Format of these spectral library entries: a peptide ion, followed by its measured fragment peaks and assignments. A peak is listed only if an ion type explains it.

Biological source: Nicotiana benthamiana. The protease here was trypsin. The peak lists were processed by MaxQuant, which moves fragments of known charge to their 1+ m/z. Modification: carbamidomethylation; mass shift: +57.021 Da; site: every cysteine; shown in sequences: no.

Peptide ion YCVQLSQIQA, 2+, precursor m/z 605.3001
101.0714	646	imm. Q
136.0758	722	imm. Y
200.1030	999	y2-H2O
201.0870	849	y2-NH3
216.0979	344	int SQ
218.1136	582	y2
228.1345	150	int VQ
242.1499	568	int QL
324.1013	462	b2
329.1819	243	int QLS
331.1977	287	y3
341.2182	120	int VQL
388.1646	250	int CVQ
423.1694	271	b3
457.2412	111	int QLSQ
501.2493	104	int CVQL
551.2286	369	b4
636.3173	116	a5
664.3125	351	b5
733.3344	274	b6-H2O
861.3908	157	b7-H2O
879.4031	242	b7
Probability: 99%

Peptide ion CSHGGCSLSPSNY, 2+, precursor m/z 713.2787
110.0716	105	imm. H
136.0757	480	imm. Y
157.0972	117	int SP-CO
182.0812	103	y1
185.0921	217	int SP
202.0822	119	int SN
279.0974	199	y2-NH3
281.1243	194	int PSN-H2O
296.1240	362	y2
299.1348	315	int PSN
383.1561	88	y3
463.1824	146	y4-NH3
480.2090	960	y4
567.2410	185	y5
659.2028	150	b6
728.2239	102	b7-H2O
746.2343	134	b7
831.3234	127	a8
841.3085	290	b8-H2O
859.3185	376	b8
918.3550	106	a9
928.3400	793	b9-H2O
946.3506	999	b9
1112.4254	92	b11-H2O
Probability: 99%

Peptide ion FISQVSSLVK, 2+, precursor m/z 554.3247
120.0810	659	imm. F
129.1024	80	y1-H2O
130.0863	39	y1-NH3
147.1128	88	y1
201.1234	27	int IS
216.0979	84	int SQ
233.1647	999	a2
246.1811	34	y2
261.1597	193	b2
315.1661	36	int SQV
348.1919	21	b3
359.2646	24	y3
446.2974	48	y4
533.3293	146	y5
632.3978	188	y6
743.4310	36	y7-NH3
760.4560	67	y7
829.4788	22	y8-H2O
830.4591	20	y8-NH3
847.4885	984	y8
960.5726	52	y9
Probability: 99%